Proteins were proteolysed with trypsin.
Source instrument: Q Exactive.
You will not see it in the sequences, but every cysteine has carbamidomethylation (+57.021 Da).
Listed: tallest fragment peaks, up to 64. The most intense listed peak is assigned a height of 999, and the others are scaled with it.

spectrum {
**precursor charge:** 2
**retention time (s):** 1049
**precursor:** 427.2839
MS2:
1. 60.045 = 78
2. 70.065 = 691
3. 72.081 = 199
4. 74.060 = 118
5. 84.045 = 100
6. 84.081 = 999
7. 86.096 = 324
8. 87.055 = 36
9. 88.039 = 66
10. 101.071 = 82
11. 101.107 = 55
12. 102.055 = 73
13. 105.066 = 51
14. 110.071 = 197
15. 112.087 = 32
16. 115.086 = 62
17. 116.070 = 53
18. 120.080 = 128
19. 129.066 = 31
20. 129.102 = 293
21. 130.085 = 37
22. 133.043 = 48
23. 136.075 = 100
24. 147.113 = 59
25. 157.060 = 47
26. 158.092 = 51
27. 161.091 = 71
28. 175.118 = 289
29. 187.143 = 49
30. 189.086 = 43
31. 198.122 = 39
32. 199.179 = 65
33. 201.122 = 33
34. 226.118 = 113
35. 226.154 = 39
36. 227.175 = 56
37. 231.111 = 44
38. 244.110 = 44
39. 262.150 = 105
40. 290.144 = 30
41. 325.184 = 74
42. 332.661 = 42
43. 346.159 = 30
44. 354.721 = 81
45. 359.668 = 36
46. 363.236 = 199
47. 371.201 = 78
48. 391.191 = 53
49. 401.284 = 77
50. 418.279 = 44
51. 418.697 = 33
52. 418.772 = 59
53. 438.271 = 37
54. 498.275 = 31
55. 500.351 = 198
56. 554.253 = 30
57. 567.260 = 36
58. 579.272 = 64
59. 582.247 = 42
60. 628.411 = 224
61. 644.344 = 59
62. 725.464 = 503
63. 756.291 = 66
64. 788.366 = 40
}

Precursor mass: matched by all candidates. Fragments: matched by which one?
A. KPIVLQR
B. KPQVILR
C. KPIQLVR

(B)
Compare the matched b and y ions: 5 for A, 7 for B and 5 for C.

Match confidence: near certain, 99%
Explained peaks: {"175.118": "y1", "401.284": "y3", "500.351": "y4", "628.411": "y5", "725.464": "y6", "363.236": "y6^2+", "226.154": "b2", "158.092": "y1-17", "354.721": "y6-17^2+", "101.107": "a1", "418.279": "precursor-18^2+", "418.772": "precursor-17^2+", "198.122": "internal-PQ-28", "199.179": "internal-IL-28", "226.118": "internal-PQ", "227.175": "internal-IL", "325.184": "internal-PQV", "438.271": "internal-PQVI", "70.065": "immonium P", "72.081": "immonium V", "84.045": "immonium Q-17", "84.081": "immonium K-17", "86.096": "immonium L/I", "101.071": "immonium Q", "112.087": "immonium R-17"}